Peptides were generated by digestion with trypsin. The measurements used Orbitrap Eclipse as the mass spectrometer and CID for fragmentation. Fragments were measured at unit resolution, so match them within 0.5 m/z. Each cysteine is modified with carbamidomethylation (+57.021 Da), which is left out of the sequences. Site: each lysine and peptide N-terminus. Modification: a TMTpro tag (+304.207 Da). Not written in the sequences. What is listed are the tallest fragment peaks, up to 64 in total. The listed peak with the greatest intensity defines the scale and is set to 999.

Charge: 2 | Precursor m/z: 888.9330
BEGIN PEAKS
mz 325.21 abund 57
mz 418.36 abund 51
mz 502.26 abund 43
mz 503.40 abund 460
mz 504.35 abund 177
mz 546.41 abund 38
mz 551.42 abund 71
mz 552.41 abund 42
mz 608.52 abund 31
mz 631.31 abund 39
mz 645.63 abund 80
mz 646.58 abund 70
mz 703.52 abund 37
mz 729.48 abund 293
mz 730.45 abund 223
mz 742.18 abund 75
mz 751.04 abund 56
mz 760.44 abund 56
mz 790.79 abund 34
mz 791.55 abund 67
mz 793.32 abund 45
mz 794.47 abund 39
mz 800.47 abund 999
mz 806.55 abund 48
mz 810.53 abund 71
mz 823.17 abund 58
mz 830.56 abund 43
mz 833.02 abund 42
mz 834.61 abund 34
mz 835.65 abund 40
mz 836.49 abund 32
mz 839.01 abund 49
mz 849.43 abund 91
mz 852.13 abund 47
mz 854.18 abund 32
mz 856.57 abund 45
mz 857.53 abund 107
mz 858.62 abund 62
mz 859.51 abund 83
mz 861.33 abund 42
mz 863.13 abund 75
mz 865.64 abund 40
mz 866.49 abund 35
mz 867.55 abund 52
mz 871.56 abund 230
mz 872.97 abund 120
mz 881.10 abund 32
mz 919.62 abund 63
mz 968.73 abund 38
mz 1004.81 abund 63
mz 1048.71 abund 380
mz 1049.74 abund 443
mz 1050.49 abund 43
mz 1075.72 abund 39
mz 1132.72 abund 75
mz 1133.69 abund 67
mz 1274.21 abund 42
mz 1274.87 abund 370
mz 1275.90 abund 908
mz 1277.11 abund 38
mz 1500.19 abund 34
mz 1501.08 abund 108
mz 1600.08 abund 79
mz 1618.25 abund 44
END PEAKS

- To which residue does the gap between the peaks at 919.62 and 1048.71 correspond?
  The separation is 129.09, consistent with glutamate (E) at residue mass 129.04.

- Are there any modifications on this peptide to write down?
  No, there is none to report.

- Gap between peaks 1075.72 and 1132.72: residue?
  The observed gap, 57.00, agrees with the residue mass of glycine (G), 57.02.

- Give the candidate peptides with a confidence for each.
  LQVGGCEPEPQVC
Match probability: 0.99
Other candidates: none

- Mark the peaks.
  503.40 = y4, 729.48 = y6, 1075.72 = y9, 1132.72 = y10, 418.36 = b1, 546.41 = b2, 645.63 = b3, 919.62 = b6, 1048.71 = b7, 1274.87 = b9, 504.35 = y4 isotope, 1133.69 = y10 isotope